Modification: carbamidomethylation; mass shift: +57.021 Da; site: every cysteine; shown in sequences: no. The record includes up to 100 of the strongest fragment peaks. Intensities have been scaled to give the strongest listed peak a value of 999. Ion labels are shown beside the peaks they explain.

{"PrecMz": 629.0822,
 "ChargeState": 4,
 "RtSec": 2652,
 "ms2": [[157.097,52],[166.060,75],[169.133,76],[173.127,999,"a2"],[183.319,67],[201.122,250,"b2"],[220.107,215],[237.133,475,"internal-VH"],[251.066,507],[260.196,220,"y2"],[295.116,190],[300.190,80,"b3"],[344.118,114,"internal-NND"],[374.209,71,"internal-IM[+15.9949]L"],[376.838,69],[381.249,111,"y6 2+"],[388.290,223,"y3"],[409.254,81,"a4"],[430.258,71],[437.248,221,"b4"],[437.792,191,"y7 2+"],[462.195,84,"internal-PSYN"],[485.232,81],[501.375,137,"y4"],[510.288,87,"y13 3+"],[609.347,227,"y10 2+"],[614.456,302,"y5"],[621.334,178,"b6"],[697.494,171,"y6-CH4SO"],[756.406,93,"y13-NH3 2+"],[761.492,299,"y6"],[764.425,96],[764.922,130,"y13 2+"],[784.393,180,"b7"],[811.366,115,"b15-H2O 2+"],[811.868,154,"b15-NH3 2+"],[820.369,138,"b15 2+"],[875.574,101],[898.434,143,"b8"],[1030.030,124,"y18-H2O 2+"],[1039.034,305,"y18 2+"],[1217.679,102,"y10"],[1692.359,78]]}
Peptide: SIVHPSYNSN[-17.0265]TLNNDIM[+15.9949]LIKLK (70%) or something else (30%)

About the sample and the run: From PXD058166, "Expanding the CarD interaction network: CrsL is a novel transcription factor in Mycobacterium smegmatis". The sample was sourced from Mycolicibacterium smegmatis. Sample details: material: cells; genotype: wild type (untagged); time: exponential phase (6 h); medium: Middlebrook 7H9 with 0.2% glycerol and 0.05% Tween 80; extract: anti-FLAG immunoprecipitation eluate. Enzyme used for proteolysis: trypsin. Data were collected with HCD fragmentation on Orbitrap Fusion Lumos.